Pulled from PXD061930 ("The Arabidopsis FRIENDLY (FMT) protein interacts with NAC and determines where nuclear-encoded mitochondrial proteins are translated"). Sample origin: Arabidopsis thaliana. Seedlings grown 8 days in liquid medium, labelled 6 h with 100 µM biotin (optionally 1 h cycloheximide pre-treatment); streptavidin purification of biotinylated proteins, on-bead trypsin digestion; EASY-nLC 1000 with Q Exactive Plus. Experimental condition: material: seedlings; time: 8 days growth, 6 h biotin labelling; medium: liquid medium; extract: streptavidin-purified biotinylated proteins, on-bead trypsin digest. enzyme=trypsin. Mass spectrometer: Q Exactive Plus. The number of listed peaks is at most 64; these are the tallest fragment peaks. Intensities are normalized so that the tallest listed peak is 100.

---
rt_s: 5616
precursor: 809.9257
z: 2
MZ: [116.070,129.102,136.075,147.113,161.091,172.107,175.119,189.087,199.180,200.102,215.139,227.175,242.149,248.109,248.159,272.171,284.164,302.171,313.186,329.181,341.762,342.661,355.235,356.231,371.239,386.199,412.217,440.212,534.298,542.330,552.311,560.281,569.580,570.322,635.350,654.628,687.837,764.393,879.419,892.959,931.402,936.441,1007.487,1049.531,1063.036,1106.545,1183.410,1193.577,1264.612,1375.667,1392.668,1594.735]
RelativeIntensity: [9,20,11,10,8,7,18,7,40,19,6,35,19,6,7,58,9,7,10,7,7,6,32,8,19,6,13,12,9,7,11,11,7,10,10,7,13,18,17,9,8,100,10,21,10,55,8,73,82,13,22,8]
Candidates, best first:
  ILQASGIGDETYVPR: almost certain, 99%
Modified residues: none
Calculated mass: 1617.8362 Da
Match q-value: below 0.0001
Measured neutral mass: 1617.837 Da
Order not shown by the fragments: none
Fragment ions:
y1	175.119
y2	272.171
y3	371.239
y4	534.298
y5	635.350
y6	764.393
y7	879.419
y7++	440.212
y8	936.441
y9	1049.531
y10	1106.545
y11	1193.577
y12	1264.612
y13	1392.668
b2	227.175
b3	355.235
b6	570.322
y13-H2O++	687.837
b6-H2O	552.311
a2	199.180
a6	542.330
int. QA-CO	172.107
int. QA	200.102
int. LQ	242.149
int. LQA	313.186
int. ASGI	329.181
Y immonium	136.075